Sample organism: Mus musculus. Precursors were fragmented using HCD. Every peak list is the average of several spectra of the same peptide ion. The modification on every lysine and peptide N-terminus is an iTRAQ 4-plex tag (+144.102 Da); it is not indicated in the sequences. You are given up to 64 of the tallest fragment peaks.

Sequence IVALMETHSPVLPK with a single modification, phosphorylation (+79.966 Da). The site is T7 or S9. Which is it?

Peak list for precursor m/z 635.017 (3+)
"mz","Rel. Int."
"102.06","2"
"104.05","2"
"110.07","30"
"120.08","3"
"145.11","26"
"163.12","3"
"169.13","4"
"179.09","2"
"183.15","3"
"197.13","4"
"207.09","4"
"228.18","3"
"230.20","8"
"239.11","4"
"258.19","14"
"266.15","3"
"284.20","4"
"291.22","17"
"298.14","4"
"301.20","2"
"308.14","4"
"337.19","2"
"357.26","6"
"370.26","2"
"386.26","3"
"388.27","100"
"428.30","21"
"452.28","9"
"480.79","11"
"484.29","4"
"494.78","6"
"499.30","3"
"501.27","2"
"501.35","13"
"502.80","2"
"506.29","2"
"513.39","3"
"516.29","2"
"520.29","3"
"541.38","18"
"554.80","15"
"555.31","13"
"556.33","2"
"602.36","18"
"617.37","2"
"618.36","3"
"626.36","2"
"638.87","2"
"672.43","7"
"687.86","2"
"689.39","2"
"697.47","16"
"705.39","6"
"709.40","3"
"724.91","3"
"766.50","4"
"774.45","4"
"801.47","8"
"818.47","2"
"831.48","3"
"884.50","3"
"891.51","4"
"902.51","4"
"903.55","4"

Assigned site S9: IVALMETHS[+79.9663]PVLPK. y7++ at 501.27, b8++ at 520.29 and b7 at 902.51 can be explained by S9 but not by T7.

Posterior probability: 99%
Peaks accounted for:
291.22 y1
388.27 y2
501.35 y3
697.47 y5
501.27 y7++
258.19 b1
357.26 b2
428.30 b3
541.38 b4
672.43 b5
801.47 b6
902.51 b7
520.29 b8++
370.26 y2-H2O
766.50 y6-H3PO4
903.55 y7-H3PO4
452.28 y7-H3PO4++
502.80 y8-H3PO4++
689.39 y11-H3PO4++
724.91 y12-H3PO4++
774.45 y13-H3PO4++
884.50 b7-H2O
554.80 b9-H3PO4++
709.40 b12-H3PO4++
230.20 a1
513.39 a4
602.36 parent-H3PO4+++
169.13 internal PV-CO
197.13 internal PV
239.11 internal TH
284.20 internal VAL
102.06 E immonium
104.05 M immonium
110.07 H immonium
145.11 tag ion